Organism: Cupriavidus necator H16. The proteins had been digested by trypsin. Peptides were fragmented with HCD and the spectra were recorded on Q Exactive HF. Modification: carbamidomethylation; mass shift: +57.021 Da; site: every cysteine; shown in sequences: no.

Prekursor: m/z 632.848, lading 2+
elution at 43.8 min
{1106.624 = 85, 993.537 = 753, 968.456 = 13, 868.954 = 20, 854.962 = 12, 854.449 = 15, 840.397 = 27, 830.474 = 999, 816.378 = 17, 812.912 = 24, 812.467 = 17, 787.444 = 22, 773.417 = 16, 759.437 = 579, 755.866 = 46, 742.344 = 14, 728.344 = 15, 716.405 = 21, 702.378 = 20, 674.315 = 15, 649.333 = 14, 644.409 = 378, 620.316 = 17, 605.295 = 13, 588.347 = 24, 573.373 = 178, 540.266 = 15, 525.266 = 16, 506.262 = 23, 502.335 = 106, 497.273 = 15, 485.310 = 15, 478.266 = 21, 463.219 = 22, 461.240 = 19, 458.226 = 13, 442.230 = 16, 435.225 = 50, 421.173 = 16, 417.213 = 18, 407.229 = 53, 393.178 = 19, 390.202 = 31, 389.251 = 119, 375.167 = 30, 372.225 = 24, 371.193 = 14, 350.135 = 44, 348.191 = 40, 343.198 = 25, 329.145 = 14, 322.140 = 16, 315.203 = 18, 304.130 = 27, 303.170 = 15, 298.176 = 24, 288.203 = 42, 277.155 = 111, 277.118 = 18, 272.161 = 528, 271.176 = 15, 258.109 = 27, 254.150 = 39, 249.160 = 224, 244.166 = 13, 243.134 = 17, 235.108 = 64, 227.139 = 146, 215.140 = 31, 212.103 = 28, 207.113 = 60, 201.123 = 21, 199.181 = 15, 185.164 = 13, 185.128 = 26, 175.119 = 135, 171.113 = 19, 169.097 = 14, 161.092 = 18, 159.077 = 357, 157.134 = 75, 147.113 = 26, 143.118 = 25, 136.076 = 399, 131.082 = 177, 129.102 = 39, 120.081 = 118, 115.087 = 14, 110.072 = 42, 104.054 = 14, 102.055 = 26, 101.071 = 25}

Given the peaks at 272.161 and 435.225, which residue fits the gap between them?
The spacing comes out at 163.064. That corresponds to tyrosine (Y), residue mass 163.063.

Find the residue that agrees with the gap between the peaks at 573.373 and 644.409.
The step is 71.036; alanine (A) has residue mass 71.037 and matches it.

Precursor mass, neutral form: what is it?
1263.681 Da [(m/z − 1.00728) × 2].

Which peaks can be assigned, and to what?
175.12 (y1), 288.20 (y2), 389.25 (y3), 502.34 (y4), 573.37 (y5), 644.41 (y6), 759.44 (y7), 830.47 (y8), 993.54 (y9), 497.27 (y9++), 1106.62 (y10), 159.08 (b2), 272.16 (b3), 435.23 (b4), 506.26 (b5), 271.18 (y2-NH3), 372.23 (y3-NH3), 485.31 (y4-NH3), 812.47 (y8-H2O), 407.23 (y8-NH3++), 254.15 (b3-H2O), 417.21 (b4-H2O), 674.32 (b7-H2O), 131.08 (a2), 244.17 (a3), 478.27 (a5), 207.11 (internal-YA-CO), 215.14 (internal-LT), 235.11 (internal-YA), 249.16 (internal-LY-CO), 258.11 (internal-ADA), 277.16 (internal-LY), 329.15 (internal-ADAA), 348.19 (internal-ALY), 350.14 (internal-YAD), 371.19 (internal-DAAL), 421.17 (internal-YADA), 463.22 (internal-LYAD), 136.08 (immonium Y)

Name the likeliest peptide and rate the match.
1. SALYADAALTIR 0.99
Another precursor seems to contribute: AIEQAQIDLEAQTAQLR, charge 3, m/z 633.34; its peaks: 185.13 (b2), 442.23 (b4), 588.35 (y5), 716.41 (y6), 787.44 (y7)